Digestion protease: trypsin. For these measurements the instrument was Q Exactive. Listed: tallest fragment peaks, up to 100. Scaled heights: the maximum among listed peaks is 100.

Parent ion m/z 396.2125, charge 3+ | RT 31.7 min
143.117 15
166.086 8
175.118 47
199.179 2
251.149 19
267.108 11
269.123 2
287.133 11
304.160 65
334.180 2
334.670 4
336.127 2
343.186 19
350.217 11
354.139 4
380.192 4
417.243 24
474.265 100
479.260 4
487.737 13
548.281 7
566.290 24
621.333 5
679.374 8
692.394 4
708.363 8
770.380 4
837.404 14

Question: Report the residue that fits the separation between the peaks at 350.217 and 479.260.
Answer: Difference 129.043, in line with glutamate (E) (residue mass 129.043).

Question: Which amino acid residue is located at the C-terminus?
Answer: Arginine, i.e. R.

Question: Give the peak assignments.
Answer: 175.118 = y1+ | 304.160 = y2+ | 417.243 = y3+ | 474.265 = y4+ | 621.333 = y5+ | 708.363 = y6+ | 837.404 = y7+ | 487.737 = y8++ | 350.217 = b3+ | 479.260 = b4+ | 566.290 = b5+ | 770.380 = b7+ | 287.133 = y2-NH3+ | 548.281 = b5-H2O+ | 251.149 = int LH | 267.108 = int HE | 336.127 = int HES-H2O | 354.139 = int HES | 380.192 = int LHE

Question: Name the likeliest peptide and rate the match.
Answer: VLHESFGIER, 99%

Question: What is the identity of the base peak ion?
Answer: The ion observed at m/z 474.265 is y4+. It represents the last 4 residues (GIER), charge 1+.

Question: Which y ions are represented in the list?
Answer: y1, y2, y3, y4, y5, y6, y7 and y8.

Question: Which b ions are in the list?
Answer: b3, b4, b5 and b7.

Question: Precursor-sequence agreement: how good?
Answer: The calculated m/z equals 396.2120; accordingly, the error equals +1.2 ppm.